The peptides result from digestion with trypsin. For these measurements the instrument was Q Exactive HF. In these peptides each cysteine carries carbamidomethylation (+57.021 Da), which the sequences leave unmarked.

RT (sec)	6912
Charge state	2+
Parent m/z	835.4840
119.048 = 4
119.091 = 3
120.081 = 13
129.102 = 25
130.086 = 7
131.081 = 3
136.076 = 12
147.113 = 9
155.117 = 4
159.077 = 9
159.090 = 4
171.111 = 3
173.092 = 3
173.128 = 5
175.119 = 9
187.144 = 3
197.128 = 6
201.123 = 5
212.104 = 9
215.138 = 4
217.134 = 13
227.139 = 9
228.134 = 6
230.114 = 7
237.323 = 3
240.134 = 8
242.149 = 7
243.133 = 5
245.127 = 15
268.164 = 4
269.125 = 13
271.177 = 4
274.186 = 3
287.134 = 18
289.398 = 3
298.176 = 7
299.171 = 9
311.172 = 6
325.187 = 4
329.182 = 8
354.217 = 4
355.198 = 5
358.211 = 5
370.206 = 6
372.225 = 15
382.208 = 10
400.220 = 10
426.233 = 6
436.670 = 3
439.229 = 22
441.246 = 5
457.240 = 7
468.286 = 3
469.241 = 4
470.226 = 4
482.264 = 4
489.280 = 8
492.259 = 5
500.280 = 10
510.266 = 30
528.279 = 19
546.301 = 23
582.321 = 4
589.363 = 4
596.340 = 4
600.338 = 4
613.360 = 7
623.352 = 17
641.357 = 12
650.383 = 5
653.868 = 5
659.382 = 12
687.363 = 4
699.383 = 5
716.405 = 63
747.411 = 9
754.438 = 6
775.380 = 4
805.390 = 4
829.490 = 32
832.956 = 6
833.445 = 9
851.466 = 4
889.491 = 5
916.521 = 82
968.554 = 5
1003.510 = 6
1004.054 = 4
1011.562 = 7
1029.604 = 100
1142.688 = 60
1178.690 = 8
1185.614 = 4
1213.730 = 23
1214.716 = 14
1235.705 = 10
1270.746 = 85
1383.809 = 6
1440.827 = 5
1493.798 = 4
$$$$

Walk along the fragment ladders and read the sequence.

The 2+ precursor at m/z 835.4840 corresponds to a neutral mass of 1668.953 Da.

y-ion series, C-terminus onward, starting at 19.018 (water plus a proton):
y1 175.119: +156.101 = R
y2 274.186: +99.067 = V
y4 489.280: +215.094 = a gap that could be N + T, or Q + S
y5 546.301: +57.021 = G
y6 659.382: +113.081 = L/I
y7 716.405: +57.023 = G
y8 829.490: +113.085 = L/I
y9 916.521: +87.031 = S
y10 1029.604: +113.083 = L/I
y11 1142.688: +113.084 = L/I
y12 1213.730: +71.042 = A
y13 1270.746: +57.016 = G
The last y ion falls 399.21 short of MH+, which corresponds to a stretch that the mass alone does not identify

b series (read from the N-terminus; start 1.007, a proton):
b2 159.077: +158.070 = a gap that could be A + S, or G + T
b3 230.114: +71.037 = A
b4 287.134: +57.020 = G
b5 400.220: +113.086 = L/I
b6 457.240: +57.020 = G
b7 528.279: +71.039 = A
b8 641.357: +113.078 = L/I
b9 754.438: +113.081 = L/I

From these steps alone: <158.070>AGLGALLSLGLG<215.094>VR. I and L are not distinguished.

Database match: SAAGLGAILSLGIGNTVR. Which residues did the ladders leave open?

The gap of 158.070 is SA, calculated 158.069.
The gap of 215.094 is NT, calculated 215.091.
Whole peptide: calculated 1668.952 Da, measured 1668.953.

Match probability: 99%
Assignments: 131.081 is a2, 159.077 is b2, 171.111 is GL internal, 173.128 is LS-CO internal, 175.119 is y1, 201.123 is LS internal, 212.104 is b3-H2O, 228.134 is GLG internal, 230.114 is b3, 242.149 is AGL internal, 269.125 is b4-H2O, 274.186 is y2, 287.134 is b4, 299.171 is AGLG internal, 358.211 is y3-NH3, 372.225 is a5, 382.208 is b5-H2O, 400.220 is b5, 439.229 is b6-H2O, 457.240 is b6, 489.280 is y4, 500.280 is a7, 510.266 is b7-H2O, 528.279 is b7, 546.301 is y5, 623.352 is b8-H2O, 641.357 is b8, 659.382 is y6, 699.383 is y7-NH3, 716.405 is y7, 754.438 is b9, 829.490 is y8, 916.521 is y9, 1029.604 is y10, 1142.688 is y11, 1213.730 is y12, 1270.746 is y13, 1383.809 is y14